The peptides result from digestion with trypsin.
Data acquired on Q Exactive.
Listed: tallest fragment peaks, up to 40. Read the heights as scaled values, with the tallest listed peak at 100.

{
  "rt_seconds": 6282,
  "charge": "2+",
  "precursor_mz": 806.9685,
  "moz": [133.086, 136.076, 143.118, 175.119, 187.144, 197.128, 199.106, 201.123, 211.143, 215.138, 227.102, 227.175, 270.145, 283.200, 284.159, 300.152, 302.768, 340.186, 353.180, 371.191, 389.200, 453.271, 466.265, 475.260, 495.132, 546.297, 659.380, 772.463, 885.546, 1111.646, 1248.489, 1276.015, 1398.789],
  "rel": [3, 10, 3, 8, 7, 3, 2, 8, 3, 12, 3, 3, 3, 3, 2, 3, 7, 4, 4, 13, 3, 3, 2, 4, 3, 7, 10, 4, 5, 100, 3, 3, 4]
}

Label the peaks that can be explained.
  175.119 y1 +R
  475.260 y5
  546.297 y6 +A
  659.380 y7 +L
  772.463 y8 +L
  885.546 y9 +L
  1111.646 y11 +PE
  1398.789 y14 +SSL
  215.138 b2 +LT
  389.200 b4 +SS
  197.128 b2-H2O
  284.159 b3-H2O
  371.191 b4-H2O
  187.144 a2
  199.106 int PE-CO
  201.123 int SL
  211.143 int LP
  227.102 int PE
  227.175 int LL
  340.186 int LPE
  453.271 int LPEL

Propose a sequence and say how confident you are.
LTSSLPELLLAAATGR 99%